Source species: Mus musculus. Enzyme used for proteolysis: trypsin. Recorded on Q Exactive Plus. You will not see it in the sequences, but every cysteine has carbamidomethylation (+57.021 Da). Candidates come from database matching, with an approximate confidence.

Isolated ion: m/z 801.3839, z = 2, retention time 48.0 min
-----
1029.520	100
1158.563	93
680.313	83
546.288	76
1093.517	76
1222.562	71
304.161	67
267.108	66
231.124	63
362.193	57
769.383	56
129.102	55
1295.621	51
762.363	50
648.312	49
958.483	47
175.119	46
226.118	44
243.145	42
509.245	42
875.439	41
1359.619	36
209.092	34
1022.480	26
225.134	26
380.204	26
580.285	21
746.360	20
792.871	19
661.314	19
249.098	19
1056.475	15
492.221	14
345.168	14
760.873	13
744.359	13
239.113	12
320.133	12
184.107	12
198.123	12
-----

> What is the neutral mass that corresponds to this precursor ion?
1600.753 Da, the result of (m/z minus 1.00728) times 2.

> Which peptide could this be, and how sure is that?
NKHEAM[Oxidation]ITDLEER - 99%

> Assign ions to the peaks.
175.12	y1
304.16	y2
546.29	y4
661.31	y5
762.36	y6
875.44	y7
1022.48	y8
1093.52	y9
1222.56	y10
1359.62	y11
680.31	y11++
744.36	y12++
243.15	b2
380.20	b3
509.25	b4
580.29	b5
1056.48	b9
958.48	y8-CH4SO
1029.52	y9-CH4SO
1158.56	y10-CH4SO
1295.62	y11-CH4SO
648.31	y11-CH4SO++
225.13	b2-H2O
226.12	b2-NH3
362.19	b3-H2O
492.22	b4-NH3
769.38	parent-CH4SO++
792.87	parent-NH3++
239.11	internal-HE-CO
249.10	internal-HE-H2O
267.11	internal-HE

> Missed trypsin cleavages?
No cut occurred after K2, so the count is 1.

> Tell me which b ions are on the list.
b2, b3, b4, b5 and b9.

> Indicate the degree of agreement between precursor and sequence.
The calculated m/z equals 801.3830; accordingly, the error equals +1.1 ppm.